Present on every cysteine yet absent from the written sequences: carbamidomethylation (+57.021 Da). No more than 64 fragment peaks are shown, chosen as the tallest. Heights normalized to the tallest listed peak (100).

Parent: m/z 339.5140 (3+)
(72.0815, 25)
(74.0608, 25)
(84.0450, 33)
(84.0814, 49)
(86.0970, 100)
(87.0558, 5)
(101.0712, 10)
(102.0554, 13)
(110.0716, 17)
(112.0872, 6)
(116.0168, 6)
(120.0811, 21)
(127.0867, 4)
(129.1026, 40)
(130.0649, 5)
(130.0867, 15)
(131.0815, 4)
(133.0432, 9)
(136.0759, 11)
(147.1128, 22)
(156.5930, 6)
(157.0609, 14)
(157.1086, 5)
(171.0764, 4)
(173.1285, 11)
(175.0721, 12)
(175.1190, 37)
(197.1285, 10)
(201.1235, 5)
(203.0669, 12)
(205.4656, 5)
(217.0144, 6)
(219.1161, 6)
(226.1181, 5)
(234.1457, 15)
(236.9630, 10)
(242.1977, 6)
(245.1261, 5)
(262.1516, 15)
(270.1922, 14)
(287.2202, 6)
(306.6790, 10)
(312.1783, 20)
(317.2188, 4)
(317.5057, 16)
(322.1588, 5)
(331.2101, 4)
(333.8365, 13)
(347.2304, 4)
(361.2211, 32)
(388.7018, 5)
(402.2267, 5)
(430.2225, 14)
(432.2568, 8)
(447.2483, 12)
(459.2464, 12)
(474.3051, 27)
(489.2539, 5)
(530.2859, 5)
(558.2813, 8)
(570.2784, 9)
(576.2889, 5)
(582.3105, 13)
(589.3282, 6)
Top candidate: RLCQFHR, probability 99%
Modifications: only the fixed ones
Formula: C43H69N17O10S
Precursor mass error: +6.6 ppm
Share of listed intensity explained: 41%
Backbone bonds with an ion: 5 of 6
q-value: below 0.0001
Protein: Mitotic checkpoint protein BUB3 (BUB3, O43684)
Protein positions: 268-274
Observed mass: 1015.520 Da
Assignments:
(72.0815, 25) "unassigned"
(74.0608, 25) "unassigned"
(84.0450, 33) "immonium Q-17"
(84.0814, 49) "unassigned"
(86.0970, 100) "immonium L/I"
(87.0558, 5) "unassigned"
(101.0712, 10) "immonium Q"
(102.0554, 13) "unassigned"
(110.0716, 17) "immonium H"
(112.0872, 6) "immonium R-17"
(116.0168, 6) "unassigned"
(120.0811, 21) "immonium F"
(127.0867, 4) "b2-17(2+)"
(129.1026, 40) "unassigned"
(130.0649, 5) "unassigned"
(130.0867, 15) "unassigned"
(131.0815, 4) "unassigned"
(133.0432, 9) "immonium C(cam)"
(136.0759, 11) "unassigned"
(147.1128, 22) "unassigned"
(156.5930, 6) "y2(2+)"
(157.0609, 14) "unassigned"
(157.1086, 5) "y1-18"
(171.0764, 4) "unassigned"
(173.1285, 11) "unassigned"
(175.0721, 12) "unassigned"
(175.1190, 37) "y1"
(197.1285, 10) "unassigned"
(201.1235, 5) "unassigned"
(203.0669, 12) "unassigned"
(205.4656, 5) "unassigned"
(217.0144, 6) "unassigned"
(219.1161, 6) "unassigned"
(226.1181, 5) "unassigned"
(234.1457, 15) "unassigned"
(236.9630, 10) "unassigned"
(242.1977, 6) "a2"
(245.1261, 5) "unassigned"
(262.1516, 15) "unassigned"
(270.1922, 14) "b2"
(287.2202, 6) "unassigned"
(306.6790, 10) "unassigned"
(312.1783, 20) "y2"
(317.2188, 4) "unassigned"
(317.5057, 16) "unassigned"
(322.1588, 5) "unassigned"
(331.2101, 4) "unassigned"
(333.8365, 13) "p-17(3+)"
(347.2304, 4) "unassigned"
(361.2211, 32) "unassigned"
(388.7018, 5) "unassigned"
(402.2267, 5) "a3"
(430.2225, 14) "b3"
(432.2568, 8) "unassigned"
(447.2483, 12) "unassigned"
(459.2464, 12) "y3"
(474.3051, 27) "unassigned"
(489.2539, 5) "unassigned"
(530.2859, 5) "a4"
(558.2813, 8) "b4"
(570.2784, 9) "y4-17"
(576.2889, 5) "unassigned"
(582.3105, 13) "unassigned"
(589.3282, 6) "unassigned"

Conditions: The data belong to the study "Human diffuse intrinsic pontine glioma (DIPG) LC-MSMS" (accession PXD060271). Taxon: Homo sapiens. The proteins underwent trypsin digestion. Note that the data were acquired on Q Exactive HF with HCD fragmentation.